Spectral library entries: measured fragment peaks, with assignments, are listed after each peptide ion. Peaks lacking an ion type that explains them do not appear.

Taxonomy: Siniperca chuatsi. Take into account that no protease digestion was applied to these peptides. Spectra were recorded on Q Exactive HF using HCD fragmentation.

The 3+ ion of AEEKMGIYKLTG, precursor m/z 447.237
173.092 : 999 <a2>
102.055 : 472 <imm. E>
201.087 : 411 <b2>
177.087 : 380 <y2>
136.076 : 309 <imm. Y>
581.330 : 260 <y5>
418.265 : 203 <y4>
646.286 : 140 <b6>
751.433 : 103 <y7>
104.053 : 87 <imm. M>
159.077 : 87 <y2-H2O>
201.123 : 85 <y4-NH3^2>
882.474 : 77 <y8>
505.788 : 72 <y9^2>
676.400 : 71 <y6-H2O>
Conf.: high, 99%

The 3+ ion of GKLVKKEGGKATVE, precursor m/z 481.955
186.124 : 999 <b2>
148.060 : 948 <y1>
629.869 : 364 <y12^2>
102.056 : 342 <imm. E>
130.050 : 328 <y1-H2O>
523.791 : 299 <y10^2>
281.197 : 288 <b3-H2O>
299.209 : 277 <b3>
169.097 : 257 <b2-NH3>
141.102 : 240 <b3-H2O^2>
247.128 : 227 <y2>
599.364 : 182 <b12^2>
661.346 : 173 <y7>
590.357 : 157 <b12-H2O^2>
398.275 : 142 <b4>
573.333 : 127 <y11^2>
515.283 : 120 <y10-NH3^2>
790.393 : 117 <y8>
648.903 : 117 <b13^2>
387.190 : 113 <y8-NH3^2>
918.482 : 113 <y9>
513.326 : 102 <b10^2>
459.745 : 96 <y9^2>
469.346 : 95 <int. KLVK>
Conf.: high, 99%